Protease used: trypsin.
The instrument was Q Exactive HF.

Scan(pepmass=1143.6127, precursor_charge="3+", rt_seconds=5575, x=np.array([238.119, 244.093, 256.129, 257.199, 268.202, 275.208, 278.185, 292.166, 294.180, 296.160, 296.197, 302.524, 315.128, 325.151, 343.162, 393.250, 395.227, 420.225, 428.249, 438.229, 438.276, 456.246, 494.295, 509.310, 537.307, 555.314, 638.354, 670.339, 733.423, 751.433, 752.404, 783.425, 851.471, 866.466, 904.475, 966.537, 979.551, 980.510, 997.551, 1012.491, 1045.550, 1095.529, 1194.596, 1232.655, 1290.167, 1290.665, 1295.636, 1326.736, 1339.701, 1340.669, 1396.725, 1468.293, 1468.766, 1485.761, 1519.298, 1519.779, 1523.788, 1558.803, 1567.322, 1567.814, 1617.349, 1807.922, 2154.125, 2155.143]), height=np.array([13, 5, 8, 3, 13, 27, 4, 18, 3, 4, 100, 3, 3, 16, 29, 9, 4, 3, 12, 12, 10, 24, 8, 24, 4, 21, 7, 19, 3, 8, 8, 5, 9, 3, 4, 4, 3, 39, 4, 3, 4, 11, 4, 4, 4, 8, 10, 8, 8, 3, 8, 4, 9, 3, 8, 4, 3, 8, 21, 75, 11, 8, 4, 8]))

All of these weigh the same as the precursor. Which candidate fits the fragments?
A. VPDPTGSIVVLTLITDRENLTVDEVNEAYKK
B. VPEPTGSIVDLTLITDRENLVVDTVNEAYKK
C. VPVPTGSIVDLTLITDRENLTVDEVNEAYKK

Candidate C, VPVPTGSIVDLTLITDRENLTVDEVNEAYKK.

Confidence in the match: 99%
Marked peaks: 238.119 int. PTG-H2O, 244.093 int. EN, 256.129 int. PTG, 257.199 y2-H2O+, 268.202 a3+, 275.208 y2+, 278.185 b3-H2O+, 292.166 int. YK, 294.180 int. PVP, 296.197 b3+, 315.128 int. NEA, 325.151 int. EVN-H2O, 343.162 int. EVN, 393.250 b4+, 395.227 int. PVPT, 428.249 int. NLTV, 438.276 y3+, 456.246 int. PTGSI, 494.295 b5+, 509.310 y4+, 555.314 int. PTGSIV, 638.354 b7+, 733.423 b8-H2O+, 751.433 b8+, 752.404 y6+, 851.471 y7+, 904.475 y15++, 980.510 y8+, 1012.491 y17++, 1095.529 y9+, 1194.596 y10+, 1232.655 y21++, 1290.167 y22++, 1290.665 y22++ 13C, 1295.636 y11+, 1339.701 y23++, 1468.293 y26++, 1558.803 y28-NH3++, 1567.322 y28++, 1567.814 y28++ 13C, 1807.922 y15+